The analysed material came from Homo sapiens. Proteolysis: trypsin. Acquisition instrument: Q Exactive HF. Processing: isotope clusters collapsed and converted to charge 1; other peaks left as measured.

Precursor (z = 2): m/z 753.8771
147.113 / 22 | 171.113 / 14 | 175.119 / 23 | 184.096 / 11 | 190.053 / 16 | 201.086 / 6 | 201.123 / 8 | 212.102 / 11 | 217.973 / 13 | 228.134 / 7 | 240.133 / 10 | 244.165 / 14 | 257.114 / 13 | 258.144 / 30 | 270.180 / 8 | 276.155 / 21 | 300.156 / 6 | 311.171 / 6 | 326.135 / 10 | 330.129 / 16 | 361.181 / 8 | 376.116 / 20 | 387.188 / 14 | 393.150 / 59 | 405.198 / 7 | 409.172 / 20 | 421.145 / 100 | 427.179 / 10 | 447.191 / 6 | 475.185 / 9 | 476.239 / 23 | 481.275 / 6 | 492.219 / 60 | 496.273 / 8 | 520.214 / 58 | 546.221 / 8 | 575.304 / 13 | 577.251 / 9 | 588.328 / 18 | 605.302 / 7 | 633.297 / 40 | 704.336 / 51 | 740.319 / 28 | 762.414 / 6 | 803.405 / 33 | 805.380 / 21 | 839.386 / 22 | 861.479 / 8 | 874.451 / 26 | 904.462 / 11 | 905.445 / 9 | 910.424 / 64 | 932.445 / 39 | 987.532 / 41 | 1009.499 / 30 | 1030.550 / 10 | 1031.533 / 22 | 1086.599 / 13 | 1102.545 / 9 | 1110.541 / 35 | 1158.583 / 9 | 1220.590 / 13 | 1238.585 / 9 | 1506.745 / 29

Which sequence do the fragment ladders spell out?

The neutral mass of the precursor (m/z 753.8771, 2+) is 1505.740 Da.

The y ladder begins at 19.018 (water plus a proton) and is read from the C-terminus:
y1 147.113: +128.095 = K
y2 276.155: +129.042 = E
y3 405.198: +129.043 = E
y4 476.239: +71.041 = A
y5 575.304: +99.065 = V
y? 874.451: +299.147 = possibly L/I + W (order not shown)
y? 987.532: +113.081 = L/I
y? 1086.599: +99.067 = V
Between the last y ion and the whole peptide (MH+): 420.15 = a stretch of undetermined residues

b ions read from the N-terminal end; the starting point is a proton (1.007):
b? 421.145: +420.138 = a stretch of undetermined residues
b? 520.214: +99.069 = V
b? 633.297: +113.083 = L/I
b? 704.336: +71.039 = A
b? 803.405: +99.069 = V
b? 932.445: +129.040 = E
b? 1102.545: +170.100 = possibly A + V, or G + L/I (order not shown)
Subtract the last b ion from the whole peptide (MH+, less water): 386.19 = a stretch of undetermined residues

Reading, N- to C-terminus: [420.138]VLAVEVAEEK (unresolved stretches are given as masses). Each L may be isoleucine.

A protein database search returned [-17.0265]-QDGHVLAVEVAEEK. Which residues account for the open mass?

[-17.0265]-QDGH accounts for the 420.138 gap (calc. 420.139).
The whole peptide comes to 1505.736 Da, against 1505.740 measured.

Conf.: 99%
Assignments: 147.113: y1, 171.113: internal AV, 201.086: internal AE, 258.144: y2-H2O, 276.155: y2, 300.156: internal AVE, 330.129: internal AEE, 387.188: y3-H2O, 393.150: a4, 405.198: y3, 421.145: b4, 476.239: y4, 492.219: a5, 520.214: b5, 575.304: y5, 605.302: a6, 633.297: b6, 704.336: b7, 803.405: b8, 874.451: y8, 932.445: b9, 987.532: y9, 1086.599: y10, 1102.545: b11, 1506.745: precursor